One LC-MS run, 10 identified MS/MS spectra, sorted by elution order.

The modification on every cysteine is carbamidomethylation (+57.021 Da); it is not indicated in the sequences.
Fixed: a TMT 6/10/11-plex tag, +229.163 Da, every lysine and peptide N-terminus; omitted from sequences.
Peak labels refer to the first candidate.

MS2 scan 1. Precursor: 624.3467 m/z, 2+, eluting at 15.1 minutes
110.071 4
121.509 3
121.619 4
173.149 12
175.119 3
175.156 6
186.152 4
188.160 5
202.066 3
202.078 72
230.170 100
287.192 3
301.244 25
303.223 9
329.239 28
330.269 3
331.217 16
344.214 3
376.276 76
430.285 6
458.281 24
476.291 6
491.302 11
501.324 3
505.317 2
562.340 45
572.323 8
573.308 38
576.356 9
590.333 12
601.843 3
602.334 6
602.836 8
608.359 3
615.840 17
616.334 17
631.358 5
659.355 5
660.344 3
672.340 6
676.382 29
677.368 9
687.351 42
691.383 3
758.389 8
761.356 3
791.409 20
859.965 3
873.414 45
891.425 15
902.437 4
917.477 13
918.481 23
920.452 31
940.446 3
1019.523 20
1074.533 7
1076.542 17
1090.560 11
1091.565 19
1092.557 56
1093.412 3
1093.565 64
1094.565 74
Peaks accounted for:
y1 +K: 376.276
y2 +E: 505.317
y3 +A: 576.356
y4 +D: 691.383
y6 +PE: 917.477
b1 +T: 331.217
b4 +PED: 672.340
a1: 303.223
parent-NH3++: 615.840
tag ion: 230.170
Likeliest peptide: TPEDAEK - probable, 90%
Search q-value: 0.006

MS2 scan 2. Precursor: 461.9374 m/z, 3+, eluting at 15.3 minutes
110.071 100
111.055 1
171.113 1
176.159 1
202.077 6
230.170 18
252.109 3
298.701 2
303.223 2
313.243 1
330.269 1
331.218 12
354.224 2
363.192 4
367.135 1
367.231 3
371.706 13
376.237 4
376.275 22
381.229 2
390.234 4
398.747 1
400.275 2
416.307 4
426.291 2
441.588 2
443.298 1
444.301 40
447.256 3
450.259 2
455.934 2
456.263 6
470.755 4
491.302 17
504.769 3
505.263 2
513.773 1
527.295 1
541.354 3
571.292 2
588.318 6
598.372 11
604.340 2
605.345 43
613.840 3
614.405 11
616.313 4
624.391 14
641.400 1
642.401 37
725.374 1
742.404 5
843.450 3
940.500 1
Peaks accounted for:
y1 +K: 376.275
y2 +D: 491.302
y3 +N: 605.345
y4 +H: 742.404
y4++: 371.706
y5 +T: 843.450
y6 +P: 940.500
y6++: 470.755
y7++ +L: 527.295
b1 +T: 331.218
b2 +L: 444.301
b3 +P: 541.354
b4 +T: 642.401
b5++ +H: 390.234
b6++ +N: 447.256
b7++ +D: 504.769
y3-NH3: 588.318
y4-NH3: 725.374
y4-NH3++: 363.192
b2-H2O: 426.291
b4-H2O: 624.391
b5-H2O++: 381.229
a1: 303.223
a2: 416.307
a4: 614.405
parent-H2O+++: 455.934
parent-NH3+++: 456.263
int HN: 252.109
int HND: 367.135
immonium H: 110.071
tag ion: 230.170
Likeliest peptide: TLPTHNDK - secure, 99%
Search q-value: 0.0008

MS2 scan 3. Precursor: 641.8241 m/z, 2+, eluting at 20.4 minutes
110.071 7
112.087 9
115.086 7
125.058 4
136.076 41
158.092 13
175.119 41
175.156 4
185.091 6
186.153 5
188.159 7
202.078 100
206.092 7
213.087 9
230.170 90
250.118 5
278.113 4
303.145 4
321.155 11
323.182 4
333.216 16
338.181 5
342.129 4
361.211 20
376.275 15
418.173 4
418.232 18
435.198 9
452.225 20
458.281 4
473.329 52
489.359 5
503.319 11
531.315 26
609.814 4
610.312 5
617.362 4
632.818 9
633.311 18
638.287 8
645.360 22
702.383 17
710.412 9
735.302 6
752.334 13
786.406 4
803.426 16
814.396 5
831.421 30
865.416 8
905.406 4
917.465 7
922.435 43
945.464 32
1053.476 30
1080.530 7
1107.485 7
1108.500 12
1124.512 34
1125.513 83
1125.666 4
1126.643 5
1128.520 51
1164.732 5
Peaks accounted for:
y1 +R: 175.119
y2 +Y: 338.181
y3 +N: 452.225
y5 +GE: 638.287
y6 +N: 752.334
y7 +L: 865.416
y8 +G: 922.435
b1 +M: 361.211
b2 +G: 418.232
b3 +L: 531.315
b4 +N: 645.360
b5 +G: 702.383
b6 +E: 831.421
b7 +N: 945.464
y1-NH3: 158.092
y2-NH3: 321.155
y3-NH3: 435.198
y6-NH3: 735.302
y8-NH3: 905.406
b6-NH3: 814.396
a1: 333.216
a3: 503.319
a4: 617.362
a6: 803.426
a7: 917.465
parent-H2O++: 632.818
parent-NH3++: 633.311
int NY-CO: 250.118
int NY: 278.113
immonium R-NH3: 112.087
immonium Y: 136.076
tag ion: 230.170
Likeliest peptide: MGLNGENYR - secure, 99%
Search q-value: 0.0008

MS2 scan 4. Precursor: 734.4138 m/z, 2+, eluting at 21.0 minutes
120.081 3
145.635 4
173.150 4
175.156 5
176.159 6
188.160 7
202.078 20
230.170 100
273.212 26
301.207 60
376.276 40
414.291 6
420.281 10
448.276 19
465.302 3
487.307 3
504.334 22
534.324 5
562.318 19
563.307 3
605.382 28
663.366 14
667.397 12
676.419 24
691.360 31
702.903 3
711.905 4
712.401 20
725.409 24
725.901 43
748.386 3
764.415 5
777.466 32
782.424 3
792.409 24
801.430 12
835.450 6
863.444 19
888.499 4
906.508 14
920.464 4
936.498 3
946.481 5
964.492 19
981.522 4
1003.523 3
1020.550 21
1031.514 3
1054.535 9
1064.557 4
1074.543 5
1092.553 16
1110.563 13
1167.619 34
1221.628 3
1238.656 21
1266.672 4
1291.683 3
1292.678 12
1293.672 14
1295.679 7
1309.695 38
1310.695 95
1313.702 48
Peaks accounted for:
y1 +K: 376.276
y2 +Q: 504.334
y3 +T: 605.382
y4 +A: 676.419
y5 +T: 777.466
y6 +E: 906.508
y7 +N: 1020.550
y8 +F: 1167.619
b1 +A: 301.207
b2 +F: 448.276
b3 +N: 562.318
b4 +E: 691.360
b5 +T: 792.409
b6 +A: 863.444
b7 +T: 964.492
b8 +Q: 1092.553
y2-NH3: 487.307
y6-H2O: 888.499
y7-NH3: 1003.523
b7-H2O: 946.481
b8-H2O: 1074.543
a1: 273.212
a2: 420.281
a3: 534.324
a4: 663.366
a5: 764.415
a6: 835.450
a7: 936.498
a8: 1064.557
parent-H2O++: 725.409
parent-NH3++: 725.901
immonium F: 120.081
tag ion: 230.170
Likeliest peptide: AFNETATQK - secure, 99%
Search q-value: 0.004
Apparently also in the isolation window: AIGNTDYQK, 2+, precursor 734.41. Ions: b2 414.291, y3 667.397, y4 782.424, b6 801.430, y7 1054.535

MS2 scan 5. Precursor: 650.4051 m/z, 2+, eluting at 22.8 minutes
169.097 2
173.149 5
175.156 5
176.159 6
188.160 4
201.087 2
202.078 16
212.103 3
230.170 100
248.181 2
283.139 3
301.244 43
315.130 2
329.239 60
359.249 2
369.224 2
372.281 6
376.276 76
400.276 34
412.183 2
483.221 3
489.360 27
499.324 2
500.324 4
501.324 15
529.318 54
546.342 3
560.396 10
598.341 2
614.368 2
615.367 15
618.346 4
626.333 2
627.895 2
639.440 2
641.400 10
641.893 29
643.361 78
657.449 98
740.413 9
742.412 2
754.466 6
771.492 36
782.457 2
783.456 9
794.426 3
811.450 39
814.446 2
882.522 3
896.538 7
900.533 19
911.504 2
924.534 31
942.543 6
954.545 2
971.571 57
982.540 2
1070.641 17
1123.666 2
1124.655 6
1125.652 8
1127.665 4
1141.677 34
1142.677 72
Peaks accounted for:
y1 +K: 376.276
y2 +I: 489.360
y3 +A: 560.396
y4 +P: 657.449
y5 +N: 771.492
y6 +E: 900.533
y7 +A: 971.571
b1 +V: 329.239
b2 +A: 400.276
b3 +E: 529.318
b4 +N: 643.361
b5 +P: 740.413
b6 +A: 811.450
b7 +I: 924.534
y1-NH3: 359.249
y4-H2O: 639.440
y5-NH3: 754.466
y6-H2O: 882.522
y7-NH3: 954.545
b4-NH3: 626.333
b6-NH3: 794.426
a1: 301.244
a2: 372.281
a3: 501.324
a4: 615.367
a6: 783.456
a7: 896.538
parent-H2O++: 641.400
parent-NH3++: 641.893
int PA: 169.097
int AE: 201.087
int NP: 212.103
int NPA: 283.139
int AEN: 315.130
int AENP: 412.183
tag ion: 230.170
Likeliest peptide: VAENPAIK - secure, 99%
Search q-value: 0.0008

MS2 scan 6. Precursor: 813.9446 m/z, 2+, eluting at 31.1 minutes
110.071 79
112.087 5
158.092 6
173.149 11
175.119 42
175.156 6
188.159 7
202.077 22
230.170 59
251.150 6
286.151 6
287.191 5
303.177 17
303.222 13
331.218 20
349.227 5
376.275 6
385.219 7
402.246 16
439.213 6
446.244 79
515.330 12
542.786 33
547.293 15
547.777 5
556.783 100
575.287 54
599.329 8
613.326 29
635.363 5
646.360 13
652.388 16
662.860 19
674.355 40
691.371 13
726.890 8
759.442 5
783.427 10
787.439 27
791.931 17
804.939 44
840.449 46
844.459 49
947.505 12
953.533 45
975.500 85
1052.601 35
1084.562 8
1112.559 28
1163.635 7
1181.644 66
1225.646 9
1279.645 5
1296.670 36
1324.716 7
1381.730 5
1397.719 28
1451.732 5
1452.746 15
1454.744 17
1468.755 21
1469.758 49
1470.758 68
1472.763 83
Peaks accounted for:
y1 +R: 175.119
y3 +GA: 303.177
y4 +V: 402.246
y5 +I: 515.330
y6 +H: 652.388
y7 +M: 783.427
y8 +G: 840.449
y9 +L: 953.533
y10 +V: 1052.601
y11 +E: 1181.644
y12 +D: 1296.670
b1 +T: 331.218
b2 +D: 446.244
b3 +E: 575.287
b4 +V: 674.355
b5 +L: 787.439
b6 +G: 844.459
b7 +M: 975.500
b8 +H: 1112.559
b8++: 556.783
b9 +I: 1225.646
b9++: 613.326
b10 +V: 1324.716
b10++: 662.860
b11 +G: 1381.730
b11++: 691.371
b12++ +A: 726.890
y1-NH3: 158.092
y3-NH3: 286.151
y4-NH3: 385.219
y6-NH3: 635.363
y11-H2O: 1163.635
y12-NH3: 1279.645
b8-H2O++: 547.777
a1: 303.222
a3: 547.293
a4: 646.360
a5: 759.442
a7: 947.505
a8: 1084.562
parent-H2O++: 804.939
int HI: 251.150
int LGMH: 439.213
immonium H: 110.071
immonium R-NH3: 112.087
tag ion: 230.170
Likeliest peptide: TDEVLGMHIVGAR - secure, 99%
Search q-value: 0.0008

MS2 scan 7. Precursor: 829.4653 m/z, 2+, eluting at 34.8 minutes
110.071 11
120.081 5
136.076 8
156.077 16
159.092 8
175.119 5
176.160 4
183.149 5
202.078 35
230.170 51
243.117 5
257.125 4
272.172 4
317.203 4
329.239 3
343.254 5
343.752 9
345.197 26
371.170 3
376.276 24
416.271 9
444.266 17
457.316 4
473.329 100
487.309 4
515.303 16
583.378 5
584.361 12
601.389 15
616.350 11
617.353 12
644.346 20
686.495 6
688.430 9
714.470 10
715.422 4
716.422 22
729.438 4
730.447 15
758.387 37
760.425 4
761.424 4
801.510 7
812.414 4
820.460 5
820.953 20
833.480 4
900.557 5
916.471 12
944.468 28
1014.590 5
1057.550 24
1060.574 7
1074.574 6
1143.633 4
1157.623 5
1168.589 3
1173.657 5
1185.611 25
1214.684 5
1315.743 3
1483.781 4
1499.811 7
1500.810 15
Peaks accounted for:
y1 +K: 376.276
y2 +P: 473.329
y3 +Q: 601.389
y4 +L: 714.470
y5 +W: 900.557
y6 +N: 1014.590
y7 +E: 1143.633
y8 +A: 1214.684
b1 +D: 345.197
b2 +V: 444.266
b3 +A: 515.303
b4 +E: 644.346
b5 +N: 758.387
b6 +W: 944.468
b7 +L: 1057.550
b8 +Q: 1185.611
y3-H2O: 583.378
y3-NH3: 584.361
b8-NH3: 1168.589
a1: 317.203
a2: 416.271
a3: 487.309
a4: 616.350
a6: 916.471
a8: 1157.623
parent-H2O++: 820.460
parent-NH3++: 820.953
immonium W: 159.092
tag ion: 230.170
Likeliest peptide: DVAENWLQPK - secure, 99%
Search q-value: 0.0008

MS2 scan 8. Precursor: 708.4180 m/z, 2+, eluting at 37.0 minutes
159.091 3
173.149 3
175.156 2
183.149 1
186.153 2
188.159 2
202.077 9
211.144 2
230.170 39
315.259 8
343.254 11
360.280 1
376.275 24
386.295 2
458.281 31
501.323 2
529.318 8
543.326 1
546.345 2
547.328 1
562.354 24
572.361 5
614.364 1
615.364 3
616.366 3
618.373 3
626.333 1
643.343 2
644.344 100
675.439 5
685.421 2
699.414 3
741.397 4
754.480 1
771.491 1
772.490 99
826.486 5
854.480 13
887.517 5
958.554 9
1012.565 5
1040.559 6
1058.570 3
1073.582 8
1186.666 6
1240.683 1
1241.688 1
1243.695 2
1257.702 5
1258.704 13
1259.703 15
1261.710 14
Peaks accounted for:
y1 +K: 376.275
y2 +W: 562.354
y3 +L: 675.439
y4 +P: 772.490
y5 +D: 887.517
y6 +A: 958.554
y7 +D: 1073.582
b1 +L: 343.254
b2 +D: 458.281
b3 +A: 529.318
b4 +D: 644.344
b5 +P: 741.397
b6 +L: 854.480
b7 +W: 1040.559
y4-H2O: 754.480
b4-H2O: 626.333
a1: 315.259
a3: 501.323
a6: 826.486
a7: 1012.565
parent-H2O++: 699.414
int PL-CO: 183.149
int PL: 211.144
immonium W: 159.091
tag ion: 230.170
Likeliest peptide: LDADPLWK - secure, 99%
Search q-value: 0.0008

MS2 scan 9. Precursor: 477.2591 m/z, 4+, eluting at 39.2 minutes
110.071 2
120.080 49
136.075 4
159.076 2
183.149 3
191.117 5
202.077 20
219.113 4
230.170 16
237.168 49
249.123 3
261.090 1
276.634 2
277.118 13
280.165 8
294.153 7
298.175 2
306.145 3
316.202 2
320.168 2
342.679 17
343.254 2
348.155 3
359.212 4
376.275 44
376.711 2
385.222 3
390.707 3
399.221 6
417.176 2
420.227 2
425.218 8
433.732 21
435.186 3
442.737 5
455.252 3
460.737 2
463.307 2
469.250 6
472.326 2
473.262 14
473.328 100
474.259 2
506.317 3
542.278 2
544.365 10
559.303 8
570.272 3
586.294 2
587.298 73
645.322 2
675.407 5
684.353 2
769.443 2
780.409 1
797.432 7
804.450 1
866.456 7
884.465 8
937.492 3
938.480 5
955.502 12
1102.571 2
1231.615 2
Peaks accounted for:
y1 +K: 376.275
y2 +P: 473.328
y2++: 237.168
y3 +A: 544.365
y4 +M: 675.407
y5 +E: 804.450
b1 +E: 359.212
b3 +NN: 587.298
b4 +P: 684.353
b5 +L: 797.432
b6 +S: 884.465
b7 +A: 955.502
b8 +F: 1102.571
b9 +E: 1231.615
b3-NH3: 570.272
b5-NH3: 780.409
b6-H2O: 866.456
b7-H2O: 937.492
b7-NH3: 938.480
a3: 559.303
a5: 769.443
int SA: 159.076
int AF-CO: 191.117
int AF: 219.113
int FE-CO: 249.123
int EM: 261.090
int FE: 277.118
int PLS-H2O: 280.165
int PLS: 298.175
int SAF: 306.145
int AFE: 348.155
int SAFE: 435.186
int PLSAFE: 645.322
immonium F: 120.080
tag ion: 230.170
Likeliest peptide: ENNPLSAFEMAPK - secure, 99%
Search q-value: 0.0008

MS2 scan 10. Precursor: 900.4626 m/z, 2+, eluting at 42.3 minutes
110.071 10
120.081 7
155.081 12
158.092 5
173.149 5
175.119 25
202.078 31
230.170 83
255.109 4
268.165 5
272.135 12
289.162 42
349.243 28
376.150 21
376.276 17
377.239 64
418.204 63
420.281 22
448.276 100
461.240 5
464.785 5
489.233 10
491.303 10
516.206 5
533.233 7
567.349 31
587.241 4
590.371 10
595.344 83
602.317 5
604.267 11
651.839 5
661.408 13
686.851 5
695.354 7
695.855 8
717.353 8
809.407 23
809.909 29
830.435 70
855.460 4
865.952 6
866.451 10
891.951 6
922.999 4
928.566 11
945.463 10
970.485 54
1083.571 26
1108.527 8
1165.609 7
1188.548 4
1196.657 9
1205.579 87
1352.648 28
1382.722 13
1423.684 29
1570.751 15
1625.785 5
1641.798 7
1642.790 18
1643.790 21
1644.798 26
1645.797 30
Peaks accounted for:
y1 +R: 175.119
y2 +N: 289.162
y3 +E: 418.204
y4 +D: 533.233
y5 +A: 604.267
y6 +I: 717.353
y7 +L: 830.435
y8 +D: 945.463
y9 +Y: 1108.527
y10 +P: 1205.579
y11 +F: 1352.648
y12 +A: 1423.684
b1 +F: 377.239
b2 +A: 448.276
b3 +F: 595.344
b5 +PY: 855.460
b6 +D: 970.485
b7 +L: 1083.571
b8 +I: 1196.657
b10 +AD: 1382.722
y1-NH3: 158.092
y2-NH3: 272.135
y4-NH3: 516.206
y5-NH3: 587.241
y10-NH3: 1188.548
a1: 349.243
a2: 420.281
a3: 567.349
parent-NH3++: 891.951
int PYD: 376.150
int PYDL: 489.233
int PYDLI: 602.317
immonium F: 120.081
tag ion: 230.170
Likeliest peptide: FAFPYDLIADENR - secure, 99%
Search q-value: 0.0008

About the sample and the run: The sample under study is from Chryseobacterium sp. P567. Experimental condition: strain: WX1; material: cells; time: 24 h; medium: doxycycline degradation medium. The enzyme used for digestion was trypsin. Instrument: Orbitrap Exploris 480 (fragmentation by HCD).